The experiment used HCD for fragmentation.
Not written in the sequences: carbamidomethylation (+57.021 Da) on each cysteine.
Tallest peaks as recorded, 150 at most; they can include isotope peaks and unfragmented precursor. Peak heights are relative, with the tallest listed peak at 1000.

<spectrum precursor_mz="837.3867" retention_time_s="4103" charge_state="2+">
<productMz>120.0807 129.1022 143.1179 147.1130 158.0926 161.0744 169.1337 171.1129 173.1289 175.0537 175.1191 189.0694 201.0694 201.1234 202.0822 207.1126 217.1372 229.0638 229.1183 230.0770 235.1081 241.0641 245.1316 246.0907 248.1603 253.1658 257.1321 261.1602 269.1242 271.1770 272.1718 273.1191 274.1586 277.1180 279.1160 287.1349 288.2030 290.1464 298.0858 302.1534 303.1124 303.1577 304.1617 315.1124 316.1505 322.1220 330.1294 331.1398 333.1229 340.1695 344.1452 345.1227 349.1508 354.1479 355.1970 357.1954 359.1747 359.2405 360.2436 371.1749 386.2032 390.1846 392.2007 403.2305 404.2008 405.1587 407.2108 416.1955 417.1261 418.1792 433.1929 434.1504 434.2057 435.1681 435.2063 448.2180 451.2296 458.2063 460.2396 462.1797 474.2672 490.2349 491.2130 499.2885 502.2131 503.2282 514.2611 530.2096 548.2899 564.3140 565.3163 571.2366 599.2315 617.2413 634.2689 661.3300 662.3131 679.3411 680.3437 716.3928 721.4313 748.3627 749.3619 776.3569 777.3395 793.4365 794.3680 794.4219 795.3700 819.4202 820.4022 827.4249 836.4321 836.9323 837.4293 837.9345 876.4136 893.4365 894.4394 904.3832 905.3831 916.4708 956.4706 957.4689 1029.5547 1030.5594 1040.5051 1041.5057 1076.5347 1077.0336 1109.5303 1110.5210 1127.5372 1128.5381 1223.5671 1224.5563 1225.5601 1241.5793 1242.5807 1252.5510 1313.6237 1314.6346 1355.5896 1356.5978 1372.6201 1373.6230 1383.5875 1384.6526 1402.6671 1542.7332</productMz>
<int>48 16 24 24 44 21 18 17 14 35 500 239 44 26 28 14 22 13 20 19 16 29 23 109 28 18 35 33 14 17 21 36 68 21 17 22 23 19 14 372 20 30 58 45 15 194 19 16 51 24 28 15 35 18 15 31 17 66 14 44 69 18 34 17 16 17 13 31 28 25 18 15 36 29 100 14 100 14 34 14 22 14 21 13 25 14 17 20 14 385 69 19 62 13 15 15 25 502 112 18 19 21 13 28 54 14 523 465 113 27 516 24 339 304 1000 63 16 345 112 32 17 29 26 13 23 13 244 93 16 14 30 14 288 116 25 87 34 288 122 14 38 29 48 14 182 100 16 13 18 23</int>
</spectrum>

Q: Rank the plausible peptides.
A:
1) MGIMNSFVN(deam)DIFER - 99%

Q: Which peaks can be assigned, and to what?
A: 120.08 imm. F, 143.12 internal GI-CO, 158.09 y1-NH3+, 161.07 a2+, 171.11 internal GI, 175.12 y1+, 189.07 b2+, 201.12 internal DI-CO, 202.08 internal NS, 207.11 internal SF-CO, 217.14 internal IM-CO, 229.12 internal DI, 235.11 internal SF, 245.13 internal IM, 246.09 internal MN, 261.16 internal IF, 274.16 a3+, 277.12 internal FE, 287.13 y2-NH3+, 302.15 b3+, 303.16 b3+ 13C, 304.16 y2+, 315.11 internal MNS-H2O, 330.13 internal VN(deam)D, 331.14 internal NSF-H2O, 333.12 internal MNS, 344.15 internal N(deam)DI, 349.15 internal NSF, 359.17 internal IMN, 416.20 internal GIMN, 433.19 b4+, 434.21 y3-NH3+, 448.22 internal NSFV, 451.23 y3+, 491.21 internal N(deam)DIF, 530.21 b5-NH3+, 564.31 y4+, 565.32 y4+ 13C, 617.24 b6-NH3+, 634.27 b6+, 661.33 y5-H2O+, 662.31 y5-NH3+, 679.34 y5+, 680.34 y5+ 13C, 776.36 y6-H2O+, 777.34 y6-NH3+, 794.37 y6+, 795.37 y6+ 13C, 876.41 y7-NH3+, 893.44 y7+, 894.44 y7+ 13C, 1040.51 y8+, 1041.51 y8+ 13C, 1109.53 y9-H2O+, 1127.54 y9+, 1128.54 y9+ 13C, 1224.56 y10-NH3+, 1225.56 y10-NH3+ 13C, 1241.58 y10+, 1242.58 y10+ 13C, 1355.59 y11-NH3+, 1356.60 y11-NH3+ 13C, 1372.62 y11+, 1373.62 y11+ 13C, 1542.73 y13+